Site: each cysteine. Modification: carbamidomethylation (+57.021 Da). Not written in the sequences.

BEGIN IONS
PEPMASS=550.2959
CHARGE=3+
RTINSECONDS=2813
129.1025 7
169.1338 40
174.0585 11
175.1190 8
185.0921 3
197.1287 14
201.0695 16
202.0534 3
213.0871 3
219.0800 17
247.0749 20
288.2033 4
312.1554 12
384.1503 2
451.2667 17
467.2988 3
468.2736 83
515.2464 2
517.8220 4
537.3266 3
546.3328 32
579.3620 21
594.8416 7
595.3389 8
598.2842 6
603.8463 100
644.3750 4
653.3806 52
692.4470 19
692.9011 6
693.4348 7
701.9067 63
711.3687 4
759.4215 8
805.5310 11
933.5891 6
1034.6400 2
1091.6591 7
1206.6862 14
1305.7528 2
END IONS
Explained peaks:
ion	m/z
y1	175.1190
y2	288.2033
y3	451.2667
y4	579.3620
y5	692.4470
y6	805.5310
y7	933.5891
y7++	467.2988
y8	1034.6400
y8++	517.8220
y9	1091.6591
y9++	546.3328
y10	1206.6862
y10++	603.8463
y11	1305.7528
y11++	653.3806
y12++	701.9067
y12+++	468.2736
y13++	759.4215
b2	247.0749
y9-H2O++	537.3266
y10-H2O++	594.8416
y10-NH3++	595.3389
y11-H2O++	644.3750
y12-H2O++	692.9011
a2	219.0800
internal PV-CO	169.1338
internal DP-CO	185.0921
internal PV	197.1287
internal DP	213.0871
internal DPV	312.1554
internal PVDGTQ	598.2842
Putative peptide: MDPVDGTQLLKYIR (99%)
Chemical formula: C73H121N19O22S
Theoretical neutral mass: 1647.8654 Da
Cleavages seen: 13 of 13
Observed mass: 1647.866 Da

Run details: Recorded for this sample: run type: standard. Frag. method: HCD. The peptides are synthetic standards.